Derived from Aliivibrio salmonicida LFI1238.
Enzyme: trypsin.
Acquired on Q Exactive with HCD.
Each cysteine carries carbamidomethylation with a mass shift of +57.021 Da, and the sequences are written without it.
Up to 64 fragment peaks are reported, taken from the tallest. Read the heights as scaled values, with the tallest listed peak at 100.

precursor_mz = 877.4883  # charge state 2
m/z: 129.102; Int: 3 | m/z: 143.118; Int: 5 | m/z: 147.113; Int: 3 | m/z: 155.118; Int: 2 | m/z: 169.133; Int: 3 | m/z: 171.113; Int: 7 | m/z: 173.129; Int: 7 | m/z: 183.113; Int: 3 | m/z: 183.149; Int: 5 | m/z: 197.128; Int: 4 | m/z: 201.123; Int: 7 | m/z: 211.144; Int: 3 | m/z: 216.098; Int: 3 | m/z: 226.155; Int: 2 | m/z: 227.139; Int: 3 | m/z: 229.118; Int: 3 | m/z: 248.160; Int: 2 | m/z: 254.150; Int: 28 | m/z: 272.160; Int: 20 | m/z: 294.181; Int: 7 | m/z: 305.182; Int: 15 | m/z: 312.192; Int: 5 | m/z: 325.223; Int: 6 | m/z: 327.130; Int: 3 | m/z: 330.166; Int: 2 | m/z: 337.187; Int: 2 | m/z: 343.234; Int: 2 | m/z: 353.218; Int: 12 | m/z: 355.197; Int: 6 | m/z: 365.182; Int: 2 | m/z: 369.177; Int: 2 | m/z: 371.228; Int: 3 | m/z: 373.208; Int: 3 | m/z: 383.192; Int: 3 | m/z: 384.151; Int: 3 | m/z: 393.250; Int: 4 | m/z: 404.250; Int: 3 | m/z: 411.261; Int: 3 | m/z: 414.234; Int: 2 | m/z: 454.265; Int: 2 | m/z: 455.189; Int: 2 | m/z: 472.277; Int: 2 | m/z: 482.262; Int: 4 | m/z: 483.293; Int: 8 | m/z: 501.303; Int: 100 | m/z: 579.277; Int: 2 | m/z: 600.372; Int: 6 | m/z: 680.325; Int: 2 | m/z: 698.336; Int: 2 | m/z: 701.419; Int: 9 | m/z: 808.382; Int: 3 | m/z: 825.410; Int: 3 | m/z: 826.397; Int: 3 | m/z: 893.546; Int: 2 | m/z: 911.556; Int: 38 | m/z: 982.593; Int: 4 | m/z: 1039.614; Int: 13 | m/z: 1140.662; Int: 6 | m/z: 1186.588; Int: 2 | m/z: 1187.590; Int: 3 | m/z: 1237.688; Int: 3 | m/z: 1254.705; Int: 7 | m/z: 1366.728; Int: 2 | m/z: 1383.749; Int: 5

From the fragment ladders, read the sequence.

For the precursor at m/z 877.4883 in charge state 2+, the neutral mass is 1752.962 Da.

From the C-terminus, the y series, with water plus one proton (19.018) as its origin:
y1 147.113: +128.095 = K
y2 248.160: +101.047 = T
y3 305.182: +57.022 = G
y4 404.250: +99.068 = V
y5 501.303: +97.053 = P
y6 600.372: +99.069 = V
y7 701.419: +101.047 = T
y9 911.556: +210.137 = possibly L/I + P (order not shown)
y10 982.593: +71.037 = A
y11 1039.614: +57.021 = G
y12 1140.662: +101.048 = T
y13 1254.705: +114.043 = N
y14 1383.749: +129.044 = E
Final y -> MH+: 370.22 = an unassigned stretch

The b ladder begins at 1.007 (a proton) and is read from the N-terminus:
b2 171.113: +170.106 = possibly A + V, or G + L/I (order not shown)
b3 272.160: +101.047 = T
b4 371.228: +99.068 = V

Together the steps give (170.106 Da)TVENTGA(210.137 Da)TVPVGTK, with each open stretch written as its mass.

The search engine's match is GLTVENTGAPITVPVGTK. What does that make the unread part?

170.106 = GL (calculated 170.106)
210.137 = PI (calculated 210.137)
Its calculated mass is 1752.962 Da, and the precursor gives 1752.962.

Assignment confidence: 99%
Identified fragments:
y1	147.113
y2	248.160
y3	305.182
y4	404.250
y5	501.303
y6	600.372
y7	701.419
y9	911.556
y10	982.593
y11	1039.614
y12	1140.662
y13	1254.705
y14	1383.749
b2	171.113
b3	272.160
b4	371.228
y1-H2O	129.102
y5-H2O	483.293
y9-H2O	893.546
y13-NH3	1237.688
y14-NH3	1366.728
b3-H2O	254.150
b4-H2O	353.218
b5-H2O	482.262
b7-NH3	698.336
b9-H2O	825.410
b9-NH3	826.397
a2	143.118
a4	343.234
int VP-CO	169.133
int TV-CO	173.129
int TV-H2O	183.113
int PI-CO	183.149
int VP	197.128
int TV	201.123
int PI	211.144
int NT	216.098
int VE	229.118
int PIT-H2O	294.181
int PIT	312.192
int TVE	330.166
int PVGT	355.197
int PITV	411.261